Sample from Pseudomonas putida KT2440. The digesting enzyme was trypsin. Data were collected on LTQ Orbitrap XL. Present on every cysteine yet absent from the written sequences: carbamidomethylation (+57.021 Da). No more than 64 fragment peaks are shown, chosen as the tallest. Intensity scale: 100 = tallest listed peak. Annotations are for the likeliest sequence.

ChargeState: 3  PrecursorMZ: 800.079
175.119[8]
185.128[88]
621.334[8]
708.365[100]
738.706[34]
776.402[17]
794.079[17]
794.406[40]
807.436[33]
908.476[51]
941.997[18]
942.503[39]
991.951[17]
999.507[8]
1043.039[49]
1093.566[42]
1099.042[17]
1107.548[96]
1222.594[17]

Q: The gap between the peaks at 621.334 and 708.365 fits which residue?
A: With a residue mass of 87.032, serine (S) matches the gap of 87.031.

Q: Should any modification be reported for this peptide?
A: No, none.

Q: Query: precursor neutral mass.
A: 2397.215 Da; that is (m/z − 1.00728) times 3.

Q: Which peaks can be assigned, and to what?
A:
y1 +R	175.119
y5	621.334
y6 +S	708.365
y7 +V	807.436
y8 +T	908.476
y10 +GQ	1093.566
y11 +E	1222.594
y17^2	941.997
y18^2 +D	999.507
y19^2 +S	1043.039
y20^2 +E	1107.548
y20^3	738.706
y21^3 +I	776.402
b2 +AI	185.128
y20-NH3^2	1099.042
parent-H2O^3	794.079
parent-NH3^3	794.406
y17^2 isotope	942.503

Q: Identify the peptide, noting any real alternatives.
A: AIESDGFKSLKEGQTVSFVAER - secure, 99%